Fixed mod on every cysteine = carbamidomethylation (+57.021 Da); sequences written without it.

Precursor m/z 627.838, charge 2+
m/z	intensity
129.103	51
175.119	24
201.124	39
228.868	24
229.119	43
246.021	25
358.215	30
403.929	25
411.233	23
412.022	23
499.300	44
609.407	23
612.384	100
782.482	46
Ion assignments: y1 175.12 | a2 201.12 | b2 229.12 | y4-NH3 411.23 | y5 499.30 | y6 612.38 | y8 782.48
Candidate sequences: {"LDEDGIIAPGVR": "90%"}
Formula: C54H91N15O19; Theoretical neutral mass: 1253.6616 Da; Matched intensity: 61%; Bond coverage: 5 of 11; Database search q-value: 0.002

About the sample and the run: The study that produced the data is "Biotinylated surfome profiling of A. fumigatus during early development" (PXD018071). Sample: Aspergillus fumigatus CEA10. The sample: strain: CEA10; extract: SDS buffer extract. Digestion protease: trypsin. Measurements were performed with Q Exactive HF as the instrument.